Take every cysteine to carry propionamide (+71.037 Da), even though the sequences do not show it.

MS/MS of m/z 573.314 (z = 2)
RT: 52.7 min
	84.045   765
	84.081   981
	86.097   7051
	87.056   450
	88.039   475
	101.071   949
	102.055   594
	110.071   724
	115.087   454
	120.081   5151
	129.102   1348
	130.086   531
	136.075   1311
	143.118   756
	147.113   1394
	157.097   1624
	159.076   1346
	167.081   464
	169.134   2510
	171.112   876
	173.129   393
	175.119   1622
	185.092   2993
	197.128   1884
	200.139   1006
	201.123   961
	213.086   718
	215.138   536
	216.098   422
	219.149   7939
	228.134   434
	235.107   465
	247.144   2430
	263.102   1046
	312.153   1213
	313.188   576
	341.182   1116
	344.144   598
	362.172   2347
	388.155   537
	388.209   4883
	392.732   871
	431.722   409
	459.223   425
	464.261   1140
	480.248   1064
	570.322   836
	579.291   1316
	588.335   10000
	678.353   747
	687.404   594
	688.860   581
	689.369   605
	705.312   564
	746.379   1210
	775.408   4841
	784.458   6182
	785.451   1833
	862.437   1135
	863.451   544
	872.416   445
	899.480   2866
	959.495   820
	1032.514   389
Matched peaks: 84.081 -> Imm-K-17, 88.039 -> Imm-D, 120.081 -> Imm-F, 129.102 -> y1-18, 130.086 -> y1-17, 147.113 -> y1, 157.097 -> int. GV, 167.081 -> int. PS-18, 169.134 -> int. PV-28, 173.129 -> int. VT-28, 185.092 -> int. PS, 197.128 -> int. PV, 201.123 -> int. VT, 213.086 -> int. DP, 219.149 -> a2, 235.107 -> int. FD-28, 247.144 -> b2, 263.102 -> int. FD, 312.153 -> int. DPV, 341.182 -> int. VPSG, 362.172 -> b3, 392.732 -> y8(2+), 459.223 -> b4, 570.322 -> y6-18, 588.335 -> y6, 687.404 -> y7, 784.458 -> y8, 899.480 -> y9
Candidate: VFDPVPSGVTK (confidence 0.99)
Explained intensity: 58%; Bond coverage: 5 of 10; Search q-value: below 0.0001; Protein match: ATP-dependent RNA helicase A (DHX9, Q28141); Protein positions: 695-705; Taxon: Bos taurus; Order not shown by the fragments: V1-F2, P6-T10
Probable second peptide in the scan: DAPSPVDAAFR (2+), giving 175.119 -> y1, 464.261 -> y4, 579.291 -> y5, 678.353 -> y6, 775.408 -> y7, 862.437 -> y8, 959.495 -> y9

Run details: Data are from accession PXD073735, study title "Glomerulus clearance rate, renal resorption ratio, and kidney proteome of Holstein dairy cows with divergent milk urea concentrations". The sample under study is from Bos taurus. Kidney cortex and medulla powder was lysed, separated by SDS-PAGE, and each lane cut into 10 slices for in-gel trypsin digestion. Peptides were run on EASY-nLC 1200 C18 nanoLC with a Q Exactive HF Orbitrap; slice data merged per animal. Sample conditions: strain: German Holstein; material: kidney cortex and medulla; medium: total mixed ration, 15% crude protein. The protein sample was treated with trypsin for digestion. The measurements were made on Q Exactive HF.